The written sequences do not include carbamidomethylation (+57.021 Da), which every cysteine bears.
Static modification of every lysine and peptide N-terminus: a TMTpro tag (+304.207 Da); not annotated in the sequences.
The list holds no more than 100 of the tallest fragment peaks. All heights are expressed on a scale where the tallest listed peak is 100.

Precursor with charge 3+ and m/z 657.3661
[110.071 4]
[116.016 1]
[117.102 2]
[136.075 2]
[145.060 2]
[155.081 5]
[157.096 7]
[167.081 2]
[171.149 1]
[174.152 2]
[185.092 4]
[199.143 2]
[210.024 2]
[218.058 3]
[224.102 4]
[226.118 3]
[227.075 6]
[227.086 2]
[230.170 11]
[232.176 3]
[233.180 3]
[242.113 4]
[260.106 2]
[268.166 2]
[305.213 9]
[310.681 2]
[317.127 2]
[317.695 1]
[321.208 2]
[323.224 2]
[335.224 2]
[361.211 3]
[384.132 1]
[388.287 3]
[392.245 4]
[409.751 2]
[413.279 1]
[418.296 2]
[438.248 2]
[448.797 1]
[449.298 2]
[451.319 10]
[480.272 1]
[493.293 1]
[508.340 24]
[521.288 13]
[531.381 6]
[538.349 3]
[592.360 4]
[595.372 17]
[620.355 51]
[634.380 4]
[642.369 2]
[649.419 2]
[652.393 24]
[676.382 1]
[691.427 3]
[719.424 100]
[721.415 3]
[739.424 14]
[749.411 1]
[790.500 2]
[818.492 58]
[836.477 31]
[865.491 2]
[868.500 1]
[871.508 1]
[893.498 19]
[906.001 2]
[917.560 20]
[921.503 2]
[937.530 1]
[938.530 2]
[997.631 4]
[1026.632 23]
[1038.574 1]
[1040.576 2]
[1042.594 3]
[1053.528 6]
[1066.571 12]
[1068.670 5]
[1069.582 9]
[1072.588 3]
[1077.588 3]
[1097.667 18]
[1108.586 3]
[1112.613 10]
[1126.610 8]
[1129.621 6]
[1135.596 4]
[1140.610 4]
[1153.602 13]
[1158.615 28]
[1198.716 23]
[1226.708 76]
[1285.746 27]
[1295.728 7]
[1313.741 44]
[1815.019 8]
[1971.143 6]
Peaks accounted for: int(SG) 145.060 | int(GP) 155.081 | int(PS-CO) 157.096 | int(PS-H2O) 167.081 | int(VV-CO) 171.149 | int(PS) 185.092 | int(VV) 199.143 | int(CG) 218.058 | int(GPS-H2O) 224.102 | int(GPS) 242.113 | int(VC) 260.106 | cleaved tag 305.213 | int(VCG) 317.127 | y4-H2O++ 317.695 | y5-H2O++ 361.211 | b1 392.245 | y7-H2O++ 438.248 | y1 451.319 | a2 493.293 | y2 508.340 | b2 521.288 | a3 592.360 | y3 595.372 | b3 620.355 | y4-H2O 634.380 | y4 652.393 | a4 691.427 | b4 719.424 | y5-H2O 721.415 | y5 739.424 | a5 790.500 | b5 818.492 | y6 836.477 | y7 893.498 | b6 917.560 | y8 1053.528 | b7 1077.588
Best candidate: SEVVVVCGPSGSGK
Assignment confidence: very strong, 99%
Modifications: only the fixed ones; Neutral mass: 1969.076 Da; Residues the ladder does not order: none

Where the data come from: Proteins were subjected to digestion with trypsin. The spectra were recorded on Orbitrap Exploris 480. Peaks come from MaxQuant's processed lists, in which most multiply charged fragments are given as 1+.